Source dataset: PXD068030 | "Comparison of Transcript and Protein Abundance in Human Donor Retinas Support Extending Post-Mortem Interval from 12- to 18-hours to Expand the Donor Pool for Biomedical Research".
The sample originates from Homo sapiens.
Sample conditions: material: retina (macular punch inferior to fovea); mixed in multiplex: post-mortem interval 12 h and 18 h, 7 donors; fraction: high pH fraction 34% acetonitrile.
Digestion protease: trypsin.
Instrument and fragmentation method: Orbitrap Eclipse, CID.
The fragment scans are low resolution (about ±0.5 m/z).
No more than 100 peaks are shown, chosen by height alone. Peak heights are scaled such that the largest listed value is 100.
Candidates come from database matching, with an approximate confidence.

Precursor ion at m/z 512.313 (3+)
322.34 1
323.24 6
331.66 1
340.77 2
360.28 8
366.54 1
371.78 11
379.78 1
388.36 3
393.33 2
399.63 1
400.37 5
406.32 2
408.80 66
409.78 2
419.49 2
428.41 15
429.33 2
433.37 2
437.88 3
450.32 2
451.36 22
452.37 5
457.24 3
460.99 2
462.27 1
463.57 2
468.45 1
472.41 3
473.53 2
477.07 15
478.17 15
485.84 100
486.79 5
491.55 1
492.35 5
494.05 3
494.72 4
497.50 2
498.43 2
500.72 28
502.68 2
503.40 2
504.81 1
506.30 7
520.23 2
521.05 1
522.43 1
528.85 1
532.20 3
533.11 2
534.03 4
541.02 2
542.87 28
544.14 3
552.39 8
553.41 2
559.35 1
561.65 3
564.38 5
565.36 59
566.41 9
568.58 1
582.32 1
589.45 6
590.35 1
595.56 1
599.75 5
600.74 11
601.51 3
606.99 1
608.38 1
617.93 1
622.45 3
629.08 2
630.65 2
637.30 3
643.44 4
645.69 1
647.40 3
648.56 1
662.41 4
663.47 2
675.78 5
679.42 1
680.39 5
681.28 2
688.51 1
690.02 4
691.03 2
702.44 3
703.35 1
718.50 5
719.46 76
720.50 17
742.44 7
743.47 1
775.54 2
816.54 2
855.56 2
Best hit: [TMTpro]-FIPGPPGNK[TMTpro]
P(correct): 0.99
Alternative assignments: none
Chemical formula: C60[13C]14H117N13[15N]4O17
Theoretical neutral mass: 1533.9164 Da
Matched intensity: 48%
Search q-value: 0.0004
Protein: Structural maintenance of chromosomes flexible hinge domain-containing protein 1 (SMCHD1, A6NHR9)
Location: 1224-1232
Taxon: Homo sapiens
Fragment ions: {"408.80": "y5(2+) or b5(2+)", "433.37": "y1-H2O", "451.36": "y1", "485.84": "y7(2+) or b7(2+)", "565.36": "y2 or b2", "622.45": "y3", "662.41": "b3", "663.47": "b3 13C", "719.46": "y4 or b4"}